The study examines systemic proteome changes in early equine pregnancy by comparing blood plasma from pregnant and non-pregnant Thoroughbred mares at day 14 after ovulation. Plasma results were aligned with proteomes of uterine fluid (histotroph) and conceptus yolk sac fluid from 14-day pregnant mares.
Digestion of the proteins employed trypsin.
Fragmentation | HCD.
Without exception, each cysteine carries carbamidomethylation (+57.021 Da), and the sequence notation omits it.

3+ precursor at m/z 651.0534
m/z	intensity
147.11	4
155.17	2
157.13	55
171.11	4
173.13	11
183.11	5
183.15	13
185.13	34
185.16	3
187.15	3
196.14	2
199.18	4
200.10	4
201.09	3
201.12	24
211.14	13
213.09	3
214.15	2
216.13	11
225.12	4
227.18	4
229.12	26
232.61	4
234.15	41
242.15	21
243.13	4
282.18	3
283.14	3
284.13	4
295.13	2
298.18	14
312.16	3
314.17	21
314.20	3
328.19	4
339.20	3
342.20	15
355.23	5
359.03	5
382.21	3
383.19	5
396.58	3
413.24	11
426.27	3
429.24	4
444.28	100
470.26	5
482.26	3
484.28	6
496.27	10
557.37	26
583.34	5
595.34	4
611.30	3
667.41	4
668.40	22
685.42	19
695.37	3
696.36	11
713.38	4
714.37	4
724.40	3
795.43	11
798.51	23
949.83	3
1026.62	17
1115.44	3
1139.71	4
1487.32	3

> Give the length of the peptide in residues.
18 amino acid residues.

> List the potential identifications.
ALEVAQTVIDILQLPISK, confident, 99%

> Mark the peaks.
147.11: y1 +K, 234.15: y2 +S, 444.28: y4 +PI, 557.37: y5 +L, 685.42: y6 +Q, 798.51: y7 +L, 1026.62: y9 +DI, 1139.71: y10 +I, 185.13: b2 +AL, 314.17: b3 +E, 413.24: b4 +V, 484.28: b5 +A, 713.38: b7 +QT, 216.13: y2-18, 426.27: y4-18, 667.41: y6-18, 668.40: y6-17, 695.37: b7-18, 696.36: b7-17, 795.43: b8-17, 157.13: a2, 171.11: internal VA, 173.13: internal TV-28, 183.11: internal TV-18, 183.15: internal LP-28, 199.18: internal IL-28, 200.10: internal AQ, 201.12: internal TV, 211.14: internal LP, 214.15: internal LQ-28, 225.12: internal LE-18, 227.18: internal IL, 229.12: internal EV, 242.15: internal LQ, 243.13: internal LE, 298.18: internal PIS, 328.19: internal VID, 339.20: internal QLP, 342.20: internal LEV, 355.23: internal ILQ, 429.24: internal TVID, 470.26: internal DILQ

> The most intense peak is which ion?
The ion y4 accounts for m/z 444.28: the last 4 residues (PISK), charge 1+.